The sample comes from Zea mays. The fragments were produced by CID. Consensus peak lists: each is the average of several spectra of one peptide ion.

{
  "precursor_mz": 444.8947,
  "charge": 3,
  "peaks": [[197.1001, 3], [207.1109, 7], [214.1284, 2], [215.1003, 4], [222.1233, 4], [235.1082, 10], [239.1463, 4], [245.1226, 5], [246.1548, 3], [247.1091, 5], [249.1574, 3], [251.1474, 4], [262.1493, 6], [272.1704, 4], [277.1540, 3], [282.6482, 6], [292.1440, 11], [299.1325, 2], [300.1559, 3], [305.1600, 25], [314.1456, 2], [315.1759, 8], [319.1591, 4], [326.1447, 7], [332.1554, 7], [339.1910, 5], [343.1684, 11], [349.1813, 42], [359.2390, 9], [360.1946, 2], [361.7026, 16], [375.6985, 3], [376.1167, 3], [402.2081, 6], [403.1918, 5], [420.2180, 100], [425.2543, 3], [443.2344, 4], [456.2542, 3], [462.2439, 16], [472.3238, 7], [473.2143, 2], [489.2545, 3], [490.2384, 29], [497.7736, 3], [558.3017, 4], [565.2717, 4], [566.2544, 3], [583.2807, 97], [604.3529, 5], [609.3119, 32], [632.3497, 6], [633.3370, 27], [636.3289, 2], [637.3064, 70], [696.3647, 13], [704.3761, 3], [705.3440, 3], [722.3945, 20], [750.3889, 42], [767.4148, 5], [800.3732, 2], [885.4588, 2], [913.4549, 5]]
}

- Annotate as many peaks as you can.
  b2-NH3 = 197.1001, int. YA-CO = 207.1109, b2 = 214.1284, int. YA = 235.1082, y2-NH3 = 245.1226, int. LY-CO = 249.1574, y2 = 262.1493, int. LY = 277.1540, y5^2 = 292.1440, a3 = 315.1759, b5^2 = 319.1591, b3-NH3 = 326.1447, y3-NH3 = 332.1554, b3 = 343.1684, y3 = 349.1813, b6^2 = 375.6985, y4-H2O = 402.2081, y4-NH3 = 403.1918, y4 = 420.2180, a4 = 462.2439, b4-NH3 = 473.2143, b4 = 490.2384, y5-H2O = 565.2717, y5-NH3 = 566.2544, y5 = 583.2807, a5 = 609.3119, b5 = 637.3064, y6 = 696.3647, a6 = 722.3945, b6 = 750.3889, a7 = 885.4588, b7 = 913.4549

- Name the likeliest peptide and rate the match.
  GREFFLYASSR
Est. probability: 0.99

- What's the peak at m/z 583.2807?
  Identity of m/z 583.2807: y5 - the last 5 residues (YASSR), charge 1+.

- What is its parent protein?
  Polyamine oxidase 1 (MPAO1, O64411), residues 343 to 353.

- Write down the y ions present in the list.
  y2, y3, y4, y5 and y6.